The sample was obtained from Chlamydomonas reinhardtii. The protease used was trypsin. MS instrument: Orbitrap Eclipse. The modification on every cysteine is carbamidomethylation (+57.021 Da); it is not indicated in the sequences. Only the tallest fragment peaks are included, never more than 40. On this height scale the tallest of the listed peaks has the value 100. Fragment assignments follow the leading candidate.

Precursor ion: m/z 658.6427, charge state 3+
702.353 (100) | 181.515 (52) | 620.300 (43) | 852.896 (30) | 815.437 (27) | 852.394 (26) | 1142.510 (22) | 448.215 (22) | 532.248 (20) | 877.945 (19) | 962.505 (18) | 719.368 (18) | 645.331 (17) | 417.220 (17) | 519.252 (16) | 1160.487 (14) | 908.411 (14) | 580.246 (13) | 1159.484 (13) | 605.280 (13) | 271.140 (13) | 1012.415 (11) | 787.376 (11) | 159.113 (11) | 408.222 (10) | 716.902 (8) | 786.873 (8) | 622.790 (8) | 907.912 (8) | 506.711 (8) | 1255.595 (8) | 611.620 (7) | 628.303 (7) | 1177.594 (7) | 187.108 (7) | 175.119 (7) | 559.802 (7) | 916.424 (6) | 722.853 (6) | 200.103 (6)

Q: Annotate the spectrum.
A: 175.119 y1 +R, 417.220 y3 +QN, 532.248 y4 +D, 645.331 y5 +L, 702.353 y6 +G, 815.437 y7 +L, 408.222 y7²⁺, 962.505 y8 +F, 1177.594 y10 +SQ, 786.873 y13²⁺ +EEH, 852.394 y14²⁺ +M, 916.424 y15²⁺ +Q, 271.140 b3 +AAQ, 1012.415 b9, 506.711 b9²⁺, 1159.484 b10 +F, 580.246 b10²⁺, 628.303 y5-NH3, 907.912 y15-NH3²⁺, 200.103 int(AQ), 787.376 y13²⁺ 13C, 852.896 y14²⁺ 13C, 908.411 y15-NH3²⁺ 13C, 1160.487 b10 13C

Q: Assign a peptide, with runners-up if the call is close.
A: AAQMEEHSQFLGLDQNR (0.99)

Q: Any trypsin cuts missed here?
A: No.

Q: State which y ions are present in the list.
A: y1, y3, y4, y5, y6, y7, y8, y10, y13, y14 and y15.